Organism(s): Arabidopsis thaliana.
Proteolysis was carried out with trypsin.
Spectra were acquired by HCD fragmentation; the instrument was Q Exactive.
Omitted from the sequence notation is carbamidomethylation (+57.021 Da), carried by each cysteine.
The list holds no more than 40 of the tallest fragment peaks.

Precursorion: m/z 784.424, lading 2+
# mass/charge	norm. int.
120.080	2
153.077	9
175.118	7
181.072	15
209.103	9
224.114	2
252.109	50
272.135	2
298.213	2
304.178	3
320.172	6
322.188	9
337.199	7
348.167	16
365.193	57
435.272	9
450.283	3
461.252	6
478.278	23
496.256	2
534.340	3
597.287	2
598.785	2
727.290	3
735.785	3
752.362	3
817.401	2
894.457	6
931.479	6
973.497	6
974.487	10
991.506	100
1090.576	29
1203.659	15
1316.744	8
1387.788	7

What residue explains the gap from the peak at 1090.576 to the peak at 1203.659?
The gap is 113.083, which matches leucine or isoleucine (L/I), residue mass 113.084.

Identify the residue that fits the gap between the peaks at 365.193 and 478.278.
The spacing of 113.085 matches leucine or isoleucine (L/I), whose residue mass is 113.084.

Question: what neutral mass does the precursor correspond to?
1566.833 Da, obtained as 2 × (m/z − 1.00728).

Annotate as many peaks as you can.
175.118 y1
597.287 y6
894.457 y9
991.506 y10
496.256 y10(2+)
1090.576 y11
1203.659 y12
1316.744 y13
1387.788 y14
181.072 b1
252.109 b2
365.193 b3
478.278 b4
272.135 y2-NH3
973.497 y10-H2O
974.487 y10-NH3
153.077 a1
224.114 a2
337.199 a3
450.283 a4
298.213 internal ALI

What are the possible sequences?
{"(carb)-HALIVPPSLGGHGNR": "high, 90%"}

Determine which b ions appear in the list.
b1, b2, b3 and b4.

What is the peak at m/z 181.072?
The peak at m/z 181.072 comes from b1, that is, the first residue (H), charge 1+.

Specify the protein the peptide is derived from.
Cellulose synthase A catalytic subunit 6 [UDP-forming] (CESA6, Q94JQ6), residues 169 to 183; it is shared, with other genes numbering 2.

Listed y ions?
y1, y6, y9, y10, y11, y12, y13 and y14.